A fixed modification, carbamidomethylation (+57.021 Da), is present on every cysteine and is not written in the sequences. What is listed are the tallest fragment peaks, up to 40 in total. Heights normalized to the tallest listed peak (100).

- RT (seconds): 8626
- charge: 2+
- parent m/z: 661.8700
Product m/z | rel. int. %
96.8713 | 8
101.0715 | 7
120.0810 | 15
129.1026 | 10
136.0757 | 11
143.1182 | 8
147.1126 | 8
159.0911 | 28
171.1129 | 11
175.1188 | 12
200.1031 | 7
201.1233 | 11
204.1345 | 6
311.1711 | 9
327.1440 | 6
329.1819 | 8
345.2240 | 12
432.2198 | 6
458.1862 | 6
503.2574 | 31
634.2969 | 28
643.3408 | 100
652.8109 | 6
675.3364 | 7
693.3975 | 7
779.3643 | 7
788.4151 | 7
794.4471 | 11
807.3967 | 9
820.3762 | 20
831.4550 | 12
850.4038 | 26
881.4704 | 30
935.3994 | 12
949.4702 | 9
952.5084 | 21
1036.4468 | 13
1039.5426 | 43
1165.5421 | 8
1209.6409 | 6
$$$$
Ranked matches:
* LGISASTYAQALK	high, 99%
Theoretical neutral mass: 1321.7242 Da; Precursor error: +1.0 ppm; Explained intensity: 30%; Bond coverage: 8 of 12; Measured neutral mass: 1321.725 Da; Cleavage: one end was not made by the enzyme; Order not shown by the fragments: Y8-L12
Ions assigned:
m/z 1039.5426: y10+
m/z 881.4704: y8+
m/z 952.5084: y9+
m/z 794.4471: y7+
m/z 136.0757: Imm-Y
m/z 171.1129: b2+
m/z 129.1026: y1-H2O+
m/z 143.1182: a2+
m/z 147.1126: y1+
m/z 329.1819: int(GISA)
m/z 693.3975: y6+
m/z 101.0715: Imm-Q
m/z 1209.6409: y12+

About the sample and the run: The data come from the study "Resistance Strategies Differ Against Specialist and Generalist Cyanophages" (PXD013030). Sample details: organism: Synechococcus; treatment: cyanophage infection. Digestion protease: trypsin. The spectra come from Q Exactive, and fragmentation was by HCD.